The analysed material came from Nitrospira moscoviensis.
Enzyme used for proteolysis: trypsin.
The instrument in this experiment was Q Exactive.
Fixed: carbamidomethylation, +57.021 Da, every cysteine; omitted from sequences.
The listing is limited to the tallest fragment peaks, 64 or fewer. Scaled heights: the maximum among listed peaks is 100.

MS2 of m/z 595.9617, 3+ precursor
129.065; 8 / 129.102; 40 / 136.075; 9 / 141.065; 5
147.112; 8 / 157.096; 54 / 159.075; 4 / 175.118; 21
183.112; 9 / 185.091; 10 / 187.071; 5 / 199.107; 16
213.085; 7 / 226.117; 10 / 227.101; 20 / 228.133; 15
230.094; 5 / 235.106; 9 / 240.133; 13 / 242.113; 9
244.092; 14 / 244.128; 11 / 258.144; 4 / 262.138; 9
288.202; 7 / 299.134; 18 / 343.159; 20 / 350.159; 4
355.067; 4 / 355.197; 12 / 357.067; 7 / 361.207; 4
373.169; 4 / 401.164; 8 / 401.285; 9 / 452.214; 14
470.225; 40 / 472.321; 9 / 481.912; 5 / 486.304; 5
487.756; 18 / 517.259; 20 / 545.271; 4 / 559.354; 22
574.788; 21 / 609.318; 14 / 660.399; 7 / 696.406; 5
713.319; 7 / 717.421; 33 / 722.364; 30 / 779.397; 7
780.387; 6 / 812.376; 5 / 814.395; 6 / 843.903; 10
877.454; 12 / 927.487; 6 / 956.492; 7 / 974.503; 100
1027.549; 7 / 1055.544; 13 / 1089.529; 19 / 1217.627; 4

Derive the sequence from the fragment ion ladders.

Neutral precursor mass: 1784.863 Da, from m/z 595.9617 at charge 3+.

y series, C-terminal end first, starting from the mass of water plus a proton (19.018):
y1 175.118: +156.100 = R
y2 288.202: +113.084 = L/I
y3 401.285: +113.083 = L/I
y4 472.321: +71.036 = A
y5 559.354: +87.033 = S
y6 660.399: +101.045 = T
y7 717.421: +57.022 = G
y8 877.454: +160.033 = C(+57.02)
y9 974.503: +97.049 = P
y10 1089.529: +115.026 = D
y11 1217.627: +128.098 = K
What remains between the final y ion and the whole peptide (MH+)? 568.24 = a stretch that the mass alone does not identify

The b series is read from the N-terminus and starts from a proton (1.007):
b? 157.096: +156.089 = a gap that fits R, or G + V (order open)
b? 228.133: +71.037 = A
b? 343.159: +115.026 = D
b? 812.376: +469.217 = a stretch that the mass alone does not identify

Joining the ladders at b 343.159 and y 1217.627: 226.09 = a gap that fits E + P (order open)

What the steps support is <gap 156.089>AD<gap 226.09>KDPCGTSALLR; they leave the rest open. Each L may be isoleucine.

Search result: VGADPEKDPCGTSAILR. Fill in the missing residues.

VG weighs 156.090, for the gap of 156.089.
PE weighs 226.095, for the gap of 226.09.
Peptide mass: 1784.873 Da (calculated).

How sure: 0.99
Marked peaks: 974.503 -> y9, 157.096 -> b2, 129.102 -> a2, 470.225 -> internal-DPEK, 717.421 -> y7, 722.364 -> y13^2, 559.354 -> y5, 175.118 -> y1, 227.101 -> internal-PE, 343.159 -> b4, 1089.529 -> y10, 487.756 -> y9^2, 199.107 -> internal-PE-CO, 228.133 -> b3, 609.318 -> y11^2, 244.092 -> internal-GAD, 240.133 -> internal-EK-H2O, 355.197 -> internal-PEK, 877.454 -> y8, 244.128 -> internal-KD, 843.903 -> y16^2, 185.091 -> internal-DP-CO, 472.321 -> y4, 401.285 -> y3, 129.065 -> internal-GA, 660.399 -> y6, 956.492 -> y9-H2O, 288.202 -> y2, 213.085 -> internal-DP, 141.065 -> internal-GT-H2O, 187.071 -> internal-AD, 812.376 -> b8, 159.075 -> internal-GT, 258.144 -> internal-EK, 1217.627 -> y11, 545.271 -> y10^2, 373.169 -> internal-EKD